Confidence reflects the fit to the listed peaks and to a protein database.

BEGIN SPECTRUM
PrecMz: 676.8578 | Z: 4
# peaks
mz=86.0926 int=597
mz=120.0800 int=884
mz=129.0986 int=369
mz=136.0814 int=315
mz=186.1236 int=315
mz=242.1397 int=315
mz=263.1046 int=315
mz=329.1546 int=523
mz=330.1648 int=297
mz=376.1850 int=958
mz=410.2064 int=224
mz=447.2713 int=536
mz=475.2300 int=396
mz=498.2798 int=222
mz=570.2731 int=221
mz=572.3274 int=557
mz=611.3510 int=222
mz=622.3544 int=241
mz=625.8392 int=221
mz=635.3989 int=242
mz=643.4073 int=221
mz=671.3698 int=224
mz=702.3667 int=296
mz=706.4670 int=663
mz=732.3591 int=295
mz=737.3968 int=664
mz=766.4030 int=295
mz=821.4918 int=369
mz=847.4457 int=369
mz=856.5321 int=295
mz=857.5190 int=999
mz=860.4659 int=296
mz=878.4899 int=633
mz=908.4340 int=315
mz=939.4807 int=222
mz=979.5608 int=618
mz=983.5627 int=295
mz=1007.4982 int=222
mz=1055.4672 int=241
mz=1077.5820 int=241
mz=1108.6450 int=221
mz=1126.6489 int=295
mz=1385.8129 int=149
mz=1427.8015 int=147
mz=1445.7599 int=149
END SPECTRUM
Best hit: FDLVPVPTNLYGDFFTGDAYVILK
Assignment confidence: probable
Calculated monoisotopic mass: 2703.3836 Da | Precursor error: +6.8 ppm | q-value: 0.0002 | Taxon: Homo sapiens | Measured neutral mass: 2703.402 Da | Residues the ladder does not order: F1-D2, V4-V6, P7-Y11, G12-F15, A19-K24
Fragment ions: 706.4670 y6; 821.4918 y7 +D; 878.4899 y8 +G; 979.5608 y9 +T; 1445.7599 y13; 263.1046 b2 +FD; 376.1850 b3 +L; 671.3698 b6 +VPV; 120.0800 F immonium

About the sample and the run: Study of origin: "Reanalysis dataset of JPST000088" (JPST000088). Sample: Homo sapiens. Raw data were re-searched with three search engines and a combined score under target-decoy FDR control. Runs are repeated analyses of the same fibroblast line, with no experimental groups. Digest: trypsin. For these measurements the instrument was TripleTOF 5600.